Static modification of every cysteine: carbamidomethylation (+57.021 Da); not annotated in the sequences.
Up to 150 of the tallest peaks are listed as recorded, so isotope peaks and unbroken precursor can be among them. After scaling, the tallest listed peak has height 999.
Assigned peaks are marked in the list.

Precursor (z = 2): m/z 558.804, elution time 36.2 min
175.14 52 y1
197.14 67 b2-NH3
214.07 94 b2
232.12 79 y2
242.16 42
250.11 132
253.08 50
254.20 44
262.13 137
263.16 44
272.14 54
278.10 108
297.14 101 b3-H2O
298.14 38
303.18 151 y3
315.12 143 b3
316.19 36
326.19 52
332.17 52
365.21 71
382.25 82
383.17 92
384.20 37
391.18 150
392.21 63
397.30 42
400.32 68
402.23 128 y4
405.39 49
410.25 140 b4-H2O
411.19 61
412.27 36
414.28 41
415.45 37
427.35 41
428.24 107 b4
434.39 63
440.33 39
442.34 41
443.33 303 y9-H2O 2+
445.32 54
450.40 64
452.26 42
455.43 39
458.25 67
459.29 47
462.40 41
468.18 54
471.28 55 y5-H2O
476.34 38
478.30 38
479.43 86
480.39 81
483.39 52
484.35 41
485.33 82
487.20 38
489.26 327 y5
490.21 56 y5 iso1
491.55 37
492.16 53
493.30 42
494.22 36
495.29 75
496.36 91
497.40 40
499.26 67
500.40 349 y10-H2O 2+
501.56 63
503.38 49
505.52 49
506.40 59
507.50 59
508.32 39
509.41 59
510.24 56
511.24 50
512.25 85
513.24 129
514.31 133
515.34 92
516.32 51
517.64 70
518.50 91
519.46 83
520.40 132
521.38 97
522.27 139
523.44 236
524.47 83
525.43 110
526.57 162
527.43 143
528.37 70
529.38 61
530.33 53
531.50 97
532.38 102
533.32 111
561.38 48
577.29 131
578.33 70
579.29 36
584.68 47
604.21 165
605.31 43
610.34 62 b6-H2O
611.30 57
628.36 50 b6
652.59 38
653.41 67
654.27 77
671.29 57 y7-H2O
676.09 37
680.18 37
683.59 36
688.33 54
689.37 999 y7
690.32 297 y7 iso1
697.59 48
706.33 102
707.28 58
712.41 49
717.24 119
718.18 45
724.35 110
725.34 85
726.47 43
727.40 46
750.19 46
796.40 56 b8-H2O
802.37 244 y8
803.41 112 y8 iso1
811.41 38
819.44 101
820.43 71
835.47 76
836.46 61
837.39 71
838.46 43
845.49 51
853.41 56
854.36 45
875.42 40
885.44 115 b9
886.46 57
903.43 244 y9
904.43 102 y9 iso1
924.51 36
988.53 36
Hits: {"VNTIEASVAGR": "confident, 99%"}
Molecular formula: C46H81N15O17 | Theoretical neutral mass: 1115.5935 Da | Cleavages seen: 8 of 10 | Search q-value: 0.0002 | Organism: Trypanosoma cruzi | Measured neutral mass: 1115.593 Da

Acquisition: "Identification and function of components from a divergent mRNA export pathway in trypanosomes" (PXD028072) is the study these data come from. The sample derives from Trypanosoma cruzi Dm28c. Conditions of this sample: strain: Dm28c; genotype: wild type. Cleaved with trypsin. The experiment used LTQ Orbitrap XL ETD as its mass spectrometer. The fragment scans are low resolution (about ±0.5 m/z).